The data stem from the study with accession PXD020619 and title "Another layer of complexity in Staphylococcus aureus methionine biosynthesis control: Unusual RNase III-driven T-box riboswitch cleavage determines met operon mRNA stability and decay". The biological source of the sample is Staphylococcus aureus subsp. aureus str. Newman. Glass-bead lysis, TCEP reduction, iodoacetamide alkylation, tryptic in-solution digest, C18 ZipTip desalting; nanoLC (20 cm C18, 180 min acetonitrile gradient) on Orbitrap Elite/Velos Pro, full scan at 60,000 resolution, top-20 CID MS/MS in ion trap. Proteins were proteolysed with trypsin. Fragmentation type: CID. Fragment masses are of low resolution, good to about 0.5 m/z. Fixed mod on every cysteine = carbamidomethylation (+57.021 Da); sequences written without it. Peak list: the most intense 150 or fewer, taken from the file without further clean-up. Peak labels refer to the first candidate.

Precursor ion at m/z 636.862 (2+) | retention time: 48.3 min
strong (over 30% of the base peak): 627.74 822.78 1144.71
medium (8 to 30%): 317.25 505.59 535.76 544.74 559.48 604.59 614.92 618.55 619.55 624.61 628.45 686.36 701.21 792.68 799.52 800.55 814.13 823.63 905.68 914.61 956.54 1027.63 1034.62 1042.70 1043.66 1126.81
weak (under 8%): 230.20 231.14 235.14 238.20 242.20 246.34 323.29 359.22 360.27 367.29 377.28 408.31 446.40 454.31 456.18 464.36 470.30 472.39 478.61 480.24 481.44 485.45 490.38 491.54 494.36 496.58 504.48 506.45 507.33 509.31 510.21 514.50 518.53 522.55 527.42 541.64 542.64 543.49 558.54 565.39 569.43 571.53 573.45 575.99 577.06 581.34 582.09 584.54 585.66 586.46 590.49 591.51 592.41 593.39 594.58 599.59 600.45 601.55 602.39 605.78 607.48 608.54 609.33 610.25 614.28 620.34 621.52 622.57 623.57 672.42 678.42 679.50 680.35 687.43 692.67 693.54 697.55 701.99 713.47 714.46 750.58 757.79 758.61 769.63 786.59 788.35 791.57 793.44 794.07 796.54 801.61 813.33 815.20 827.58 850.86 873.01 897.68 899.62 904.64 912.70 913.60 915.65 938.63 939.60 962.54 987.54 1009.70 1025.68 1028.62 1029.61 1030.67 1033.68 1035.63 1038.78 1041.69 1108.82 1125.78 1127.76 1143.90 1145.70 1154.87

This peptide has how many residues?
Number of residues: 11.

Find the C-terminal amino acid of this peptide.
Lysine, symbol K.

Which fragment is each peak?
- 246.34: y2 +VK
- 317.25: y3 +A
- 446.40: y4 +E
- 559.48: y5 +L
- 786.59: y7 +NI
- 914.61: y8 +Q
- 1043.66: y9 +E
- 1144.71: y10 +T
- 230.20: b2 +KT
- 359.22: b3 +E
- 714.46: b6 +QNI
- 827.58: b7 +L
- 956.54: b8 +E
- 1027.63: b9 +A
- 1126.81: b10 +V
- 1025.68: y9-H2O
- 470.30: b4-NH3
- 939.60: b8-NH3
- 799.52: a7
- 627.74: precursor-H2O 2+
- 915.65: y8 M+1
- 1028.62: b9 M+1
- 1145.70: y10 M+1

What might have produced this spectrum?
* KTEQNILEAVK - firm

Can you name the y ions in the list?
y2, y3, y4, y5, y7, y8, y9 and y10.

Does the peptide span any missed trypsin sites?
Missed cleavages: 1; C-terminal to K1.